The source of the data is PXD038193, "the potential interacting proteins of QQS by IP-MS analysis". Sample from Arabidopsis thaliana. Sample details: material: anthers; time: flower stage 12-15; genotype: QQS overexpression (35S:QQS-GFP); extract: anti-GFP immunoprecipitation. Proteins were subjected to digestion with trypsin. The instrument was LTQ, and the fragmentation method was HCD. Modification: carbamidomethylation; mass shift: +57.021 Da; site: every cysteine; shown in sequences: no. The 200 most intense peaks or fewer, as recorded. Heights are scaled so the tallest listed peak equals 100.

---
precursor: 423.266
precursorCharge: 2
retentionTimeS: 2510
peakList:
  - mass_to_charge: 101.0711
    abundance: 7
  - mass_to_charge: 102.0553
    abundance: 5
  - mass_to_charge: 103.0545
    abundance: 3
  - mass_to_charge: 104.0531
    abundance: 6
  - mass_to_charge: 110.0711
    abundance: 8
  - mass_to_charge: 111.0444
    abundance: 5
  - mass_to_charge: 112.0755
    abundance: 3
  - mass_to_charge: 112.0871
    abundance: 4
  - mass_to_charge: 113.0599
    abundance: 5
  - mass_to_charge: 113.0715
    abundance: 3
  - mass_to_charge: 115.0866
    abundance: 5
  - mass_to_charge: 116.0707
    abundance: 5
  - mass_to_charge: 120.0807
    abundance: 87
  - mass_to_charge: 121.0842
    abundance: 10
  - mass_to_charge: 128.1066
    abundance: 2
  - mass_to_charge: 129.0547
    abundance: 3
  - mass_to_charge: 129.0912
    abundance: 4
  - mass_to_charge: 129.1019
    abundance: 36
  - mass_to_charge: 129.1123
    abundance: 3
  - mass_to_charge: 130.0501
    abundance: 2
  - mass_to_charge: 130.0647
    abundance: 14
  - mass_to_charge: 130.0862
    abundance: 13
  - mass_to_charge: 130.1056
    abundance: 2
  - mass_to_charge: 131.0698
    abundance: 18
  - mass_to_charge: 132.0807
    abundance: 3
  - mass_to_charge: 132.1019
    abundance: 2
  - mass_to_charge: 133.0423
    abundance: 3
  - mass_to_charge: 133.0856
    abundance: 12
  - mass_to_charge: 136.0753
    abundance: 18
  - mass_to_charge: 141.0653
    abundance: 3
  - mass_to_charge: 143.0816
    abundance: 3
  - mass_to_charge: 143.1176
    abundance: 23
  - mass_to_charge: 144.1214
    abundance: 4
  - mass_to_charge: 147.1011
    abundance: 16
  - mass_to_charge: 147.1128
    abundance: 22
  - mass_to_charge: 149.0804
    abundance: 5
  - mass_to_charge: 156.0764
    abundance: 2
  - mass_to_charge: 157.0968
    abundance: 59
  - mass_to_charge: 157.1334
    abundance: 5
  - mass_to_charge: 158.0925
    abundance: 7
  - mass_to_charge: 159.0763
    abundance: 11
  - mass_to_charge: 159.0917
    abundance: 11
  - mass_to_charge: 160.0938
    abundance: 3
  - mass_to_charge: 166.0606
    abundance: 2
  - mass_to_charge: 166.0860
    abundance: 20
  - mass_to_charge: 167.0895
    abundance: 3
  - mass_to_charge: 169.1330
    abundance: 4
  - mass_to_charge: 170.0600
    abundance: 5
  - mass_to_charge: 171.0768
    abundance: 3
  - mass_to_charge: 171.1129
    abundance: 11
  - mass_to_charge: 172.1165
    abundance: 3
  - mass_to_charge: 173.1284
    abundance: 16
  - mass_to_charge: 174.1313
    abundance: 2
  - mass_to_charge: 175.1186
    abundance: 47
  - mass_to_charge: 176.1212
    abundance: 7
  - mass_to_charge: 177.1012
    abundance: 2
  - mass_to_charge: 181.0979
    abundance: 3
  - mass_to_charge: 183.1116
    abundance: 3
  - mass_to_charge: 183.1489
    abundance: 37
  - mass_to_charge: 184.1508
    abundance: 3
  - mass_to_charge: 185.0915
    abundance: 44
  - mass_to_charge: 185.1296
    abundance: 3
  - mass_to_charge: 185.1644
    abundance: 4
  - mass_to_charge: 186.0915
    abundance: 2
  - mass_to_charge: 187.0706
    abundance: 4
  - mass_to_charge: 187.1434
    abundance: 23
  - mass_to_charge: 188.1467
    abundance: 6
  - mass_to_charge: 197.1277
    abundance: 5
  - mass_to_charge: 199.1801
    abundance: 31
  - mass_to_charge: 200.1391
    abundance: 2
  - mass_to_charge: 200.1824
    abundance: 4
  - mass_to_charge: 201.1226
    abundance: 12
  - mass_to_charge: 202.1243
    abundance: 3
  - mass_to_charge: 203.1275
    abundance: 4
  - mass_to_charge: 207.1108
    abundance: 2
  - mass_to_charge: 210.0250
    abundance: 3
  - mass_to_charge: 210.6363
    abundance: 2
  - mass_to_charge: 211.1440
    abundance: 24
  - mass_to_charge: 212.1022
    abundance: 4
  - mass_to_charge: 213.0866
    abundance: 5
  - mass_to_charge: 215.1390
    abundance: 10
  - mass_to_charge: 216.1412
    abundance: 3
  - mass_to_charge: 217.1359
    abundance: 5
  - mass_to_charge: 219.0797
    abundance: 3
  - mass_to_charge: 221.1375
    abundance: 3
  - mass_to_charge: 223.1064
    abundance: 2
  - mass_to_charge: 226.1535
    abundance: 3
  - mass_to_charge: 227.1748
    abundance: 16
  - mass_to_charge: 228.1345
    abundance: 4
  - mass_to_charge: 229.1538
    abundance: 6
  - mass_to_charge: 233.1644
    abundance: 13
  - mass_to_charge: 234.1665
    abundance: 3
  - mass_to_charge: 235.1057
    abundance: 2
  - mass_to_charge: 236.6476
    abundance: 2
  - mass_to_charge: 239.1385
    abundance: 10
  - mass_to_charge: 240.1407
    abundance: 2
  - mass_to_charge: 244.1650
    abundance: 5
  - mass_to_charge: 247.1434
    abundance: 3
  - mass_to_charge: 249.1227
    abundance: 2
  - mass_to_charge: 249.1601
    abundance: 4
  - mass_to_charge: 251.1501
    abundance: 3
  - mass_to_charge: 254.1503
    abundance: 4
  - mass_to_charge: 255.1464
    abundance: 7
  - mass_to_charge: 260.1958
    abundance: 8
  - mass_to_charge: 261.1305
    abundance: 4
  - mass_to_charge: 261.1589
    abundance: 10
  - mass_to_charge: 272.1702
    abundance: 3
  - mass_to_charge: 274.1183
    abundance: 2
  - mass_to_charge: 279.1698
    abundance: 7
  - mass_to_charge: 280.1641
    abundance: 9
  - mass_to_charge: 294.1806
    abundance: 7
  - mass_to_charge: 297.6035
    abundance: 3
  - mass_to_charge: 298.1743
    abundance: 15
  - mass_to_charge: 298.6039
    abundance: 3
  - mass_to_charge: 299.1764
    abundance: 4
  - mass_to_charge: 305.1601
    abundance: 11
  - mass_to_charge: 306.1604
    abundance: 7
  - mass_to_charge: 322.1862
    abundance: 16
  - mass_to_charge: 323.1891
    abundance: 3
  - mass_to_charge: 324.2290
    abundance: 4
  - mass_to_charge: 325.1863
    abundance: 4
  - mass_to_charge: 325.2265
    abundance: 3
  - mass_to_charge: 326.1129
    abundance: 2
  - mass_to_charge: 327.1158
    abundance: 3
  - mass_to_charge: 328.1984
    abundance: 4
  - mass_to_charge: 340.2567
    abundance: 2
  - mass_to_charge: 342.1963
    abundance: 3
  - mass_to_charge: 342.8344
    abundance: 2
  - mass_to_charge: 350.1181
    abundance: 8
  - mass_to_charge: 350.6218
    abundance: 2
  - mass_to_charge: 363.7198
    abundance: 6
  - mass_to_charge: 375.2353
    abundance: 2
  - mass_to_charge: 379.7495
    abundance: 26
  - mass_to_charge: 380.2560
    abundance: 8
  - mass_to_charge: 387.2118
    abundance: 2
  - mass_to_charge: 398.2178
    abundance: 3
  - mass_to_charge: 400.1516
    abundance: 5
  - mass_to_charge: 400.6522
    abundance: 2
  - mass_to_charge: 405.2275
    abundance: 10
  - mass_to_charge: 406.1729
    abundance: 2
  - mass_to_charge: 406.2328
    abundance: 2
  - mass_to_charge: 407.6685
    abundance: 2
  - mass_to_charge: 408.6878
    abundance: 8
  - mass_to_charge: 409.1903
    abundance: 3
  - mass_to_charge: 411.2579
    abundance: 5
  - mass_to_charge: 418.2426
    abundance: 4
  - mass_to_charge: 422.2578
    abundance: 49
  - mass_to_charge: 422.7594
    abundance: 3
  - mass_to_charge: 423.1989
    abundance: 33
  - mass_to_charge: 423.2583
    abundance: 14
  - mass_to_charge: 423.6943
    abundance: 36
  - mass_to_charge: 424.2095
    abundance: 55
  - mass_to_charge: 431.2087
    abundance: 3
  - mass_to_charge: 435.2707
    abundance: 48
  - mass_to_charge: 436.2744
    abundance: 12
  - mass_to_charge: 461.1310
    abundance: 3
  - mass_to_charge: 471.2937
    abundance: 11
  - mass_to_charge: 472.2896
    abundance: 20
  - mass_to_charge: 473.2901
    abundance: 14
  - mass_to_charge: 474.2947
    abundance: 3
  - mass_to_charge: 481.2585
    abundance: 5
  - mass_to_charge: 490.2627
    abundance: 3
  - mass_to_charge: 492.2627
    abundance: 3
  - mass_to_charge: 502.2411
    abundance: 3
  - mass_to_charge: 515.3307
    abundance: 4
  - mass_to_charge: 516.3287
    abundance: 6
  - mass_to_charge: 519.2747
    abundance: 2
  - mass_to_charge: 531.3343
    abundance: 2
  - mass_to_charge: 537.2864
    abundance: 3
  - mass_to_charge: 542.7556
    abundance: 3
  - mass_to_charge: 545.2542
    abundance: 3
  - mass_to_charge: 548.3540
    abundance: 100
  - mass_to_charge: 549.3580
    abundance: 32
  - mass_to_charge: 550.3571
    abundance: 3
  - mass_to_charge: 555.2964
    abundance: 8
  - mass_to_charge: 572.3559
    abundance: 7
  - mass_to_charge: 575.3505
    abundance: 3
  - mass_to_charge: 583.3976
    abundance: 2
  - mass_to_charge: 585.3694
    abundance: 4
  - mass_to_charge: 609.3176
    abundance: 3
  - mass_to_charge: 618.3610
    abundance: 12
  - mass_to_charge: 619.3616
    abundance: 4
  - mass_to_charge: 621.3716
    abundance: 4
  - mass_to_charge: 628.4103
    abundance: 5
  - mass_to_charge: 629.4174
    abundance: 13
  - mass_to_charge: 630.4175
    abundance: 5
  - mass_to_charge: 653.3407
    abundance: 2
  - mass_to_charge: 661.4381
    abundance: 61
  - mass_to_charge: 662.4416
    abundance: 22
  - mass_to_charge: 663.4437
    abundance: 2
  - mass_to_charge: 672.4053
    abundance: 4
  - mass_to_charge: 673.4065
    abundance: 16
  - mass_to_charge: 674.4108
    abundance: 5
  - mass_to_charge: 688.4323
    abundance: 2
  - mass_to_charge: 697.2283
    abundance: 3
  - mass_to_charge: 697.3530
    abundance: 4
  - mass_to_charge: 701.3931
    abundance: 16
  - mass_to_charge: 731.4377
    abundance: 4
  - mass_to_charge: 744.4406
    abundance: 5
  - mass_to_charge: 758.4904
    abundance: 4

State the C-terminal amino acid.
That is arginine (R).

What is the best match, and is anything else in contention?
SPILLFR [0.99]

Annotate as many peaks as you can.
y1 175.1186
y2 322.1862
y3 435.2707
y4 548.3540
y5 661.4381
y6 758.4904
y6++ 379.7495
b2 185.0915
b3 298.1743
b4 411.2579
y1-NH3 158.0925
y2-NH3 305.1601
y3-NH3 418.2426
b3-H2O 280.1641
a2 157.0968
int. PI-CO 183.1489
int. IL-CO 199.1801
int. PI 211.1440
int. IL 227.1748
int. LF-CO 233.1644
int. LF 261.1589
int. PIL 324.2290
int. ILL 340.2567
imm R-NH3 112.0871
imm F 120.0807
imm R 129.1123
imm F M+1 121.0842
y1 M+1 176.1212
int. PI-CO M+1 184.1508
int. IL-CO M+1 200.1824
int. LF-CO M+1 234.1665
b3 M+1 299.1764
y2 M+1 323.1891
y3 M+1 436.2744
y4 M+1 549.3580
y4 M+2 550.3571
y5 M+1 662.4416
y5 M+2 663.4437

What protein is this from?
Subtilisin-like protease SBT4.15 (SBT4.15, Q9LZS6), residues 754 to 760 (shared; other genes: 4).

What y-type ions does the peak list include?
y1, y2, y3, y4, y5 and y6.